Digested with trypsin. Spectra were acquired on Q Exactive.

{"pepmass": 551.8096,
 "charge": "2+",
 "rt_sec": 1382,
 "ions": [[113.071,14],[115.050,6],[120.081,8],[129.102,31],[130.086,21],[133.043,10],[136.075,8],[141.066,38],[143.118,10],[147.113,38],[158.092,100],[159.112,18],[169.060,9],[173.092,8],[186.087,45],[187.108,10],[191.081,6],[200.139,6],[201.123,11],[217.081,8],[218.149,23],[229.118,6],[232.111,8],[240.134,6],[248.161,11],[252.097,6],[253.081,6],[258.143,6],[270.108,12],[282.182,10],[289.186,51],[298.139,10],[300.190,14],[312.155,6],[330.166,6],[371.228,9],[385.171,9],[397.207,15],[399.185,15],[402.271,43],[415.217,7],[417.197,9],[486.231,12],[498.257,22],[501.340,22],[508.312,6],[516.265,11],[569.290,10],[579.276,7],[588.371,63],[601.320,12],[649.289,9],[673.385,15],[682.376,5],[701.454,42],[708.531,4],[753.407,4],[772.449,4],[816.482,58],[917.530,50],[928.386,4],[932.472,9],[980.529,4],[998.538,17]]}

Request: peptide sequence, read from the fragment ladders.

From precursor m/z 551.8096 and charge 2+, the neutral mass comes to 1101.605 Da.

Take water plus a proton (19.018) as the start and read the y series from the C-terminus:
y1 147.113: +128.095 = K
y2 218.149: +71.036 = A
y3 289.186: +71.037 = A
y4 402.271: +113.085 = L/I
y5 501.340: +99.069 = V
y6 588.371: +87.031 = S
y7 701.454: +113.083 = L/I
y8 816.482: +115.028 = D
y9 917.530: +101.048 = T
Beyond the last y ion, up to the whole peptide (MH+): 185.08 = a gap that may be A + N, or G + Q (this step gives no order)

So far the sequence reads [185.08]TDLSVLAAK, with masses in place of the unread parts. Any L could be I.

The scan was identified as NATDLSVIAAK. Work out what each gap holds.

Gap 185.08 -> NA (185.080)
Calculated mass 1101.603 Da; observed 1101.605 Da.

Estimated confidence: secure
Assignments:
ion	m/z
y1+ +K	147.11
y2+ +A	218.15
y3+ +A	289.19
y4+ +I	402.27
y5+ +V	501.34
y6+ +S	588.37
y7+ +L	701.45
y8+ +D	816.48
y9+ +T	917.53
b2+ +NA	186.09
y1-H2O+	129.10
y1-NH3+	130.09
y2-H2O+	200.14
y2-NH3+	201.12
b2-NH3+	169.06
b3-NH3+	270.11
a2+	158.09
SV-CO internal	159.11
AT internal	173.09
SV internal	187.11
TD internal	217.08
DL internal	229.12
LSV-H2O internal	282.18
LSV internal	300.19
TDL-H2O internal	312.16
TDL internal	330.17
SVIA internal	371.23
DLSV internal	415.22
TDLS internal	417.20